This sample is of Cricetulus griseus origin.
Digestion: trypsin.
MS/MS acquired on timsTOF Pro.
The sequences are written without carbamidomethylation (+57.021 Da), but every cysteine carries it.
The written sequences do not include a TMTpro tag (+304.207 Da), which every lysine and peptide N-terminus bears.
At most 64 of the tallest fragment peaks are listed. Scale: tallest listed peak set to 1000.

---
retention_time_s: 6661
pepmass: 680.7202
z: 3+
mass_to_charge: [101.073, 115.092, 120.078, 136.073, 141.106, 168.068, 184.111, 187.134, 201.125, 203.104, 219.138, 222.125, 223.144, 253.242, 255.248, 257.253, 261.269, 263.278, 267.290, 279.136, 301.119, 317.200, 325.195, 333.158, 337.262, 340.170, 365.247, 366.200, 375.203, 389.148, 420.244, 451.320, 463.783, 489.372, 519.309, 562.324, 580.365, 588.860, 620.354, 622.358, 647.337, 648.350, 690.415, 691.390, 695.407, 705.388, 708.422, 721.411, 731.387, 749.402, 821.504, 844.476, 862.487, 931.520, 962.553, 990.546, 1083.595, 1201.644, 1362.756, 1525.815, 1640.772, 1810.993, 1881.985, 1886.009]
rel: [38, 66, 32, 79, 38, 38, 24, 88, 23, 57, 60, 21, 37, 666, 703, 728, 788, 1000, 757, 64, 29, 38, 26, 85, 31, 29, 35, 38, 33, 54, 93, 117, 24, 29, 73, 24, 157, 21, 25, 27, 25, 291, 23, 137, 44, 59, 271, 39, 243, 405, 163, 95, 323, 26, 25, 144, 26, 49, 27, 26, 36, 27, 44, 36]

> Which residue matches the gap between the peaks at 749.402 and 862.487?
Here the gap is 113.085, a match for leucine or isoleucine (L/I) with its residue mass of 113.084.

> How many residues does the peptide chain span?
It contains 12 residues.

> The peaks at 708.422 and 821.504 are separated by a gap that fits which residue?
The separation is 113.082, consistent with leucine or isoleucine (L/I) at residue mass 113.084.

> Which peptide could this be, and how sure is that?
DVETLQQTIQEK
Confidence: 0.99

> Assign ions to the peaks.
420.244,b_1
451.320,y_1
519.309,b_2
580.365,y_2
620.354,a_3
648.350,b_3
690.415,y_3-H2O
691.390,y_3-NH3
708.422,y_3
721.411,a_4
731.387,b_4-H2O
749.402,b_4
821.504,y_4
844.476,b_5-H2O
862.487,b_5
962.553,a_6
990.546,b_6
1201.644,b_8-H2O

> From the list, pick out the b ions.
b1, b2, b3, b4, b5 and b6.

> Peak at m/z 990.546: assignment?
m/z 990.546, ion b_6, the first 6 residues (DVETLQ), charge 1+.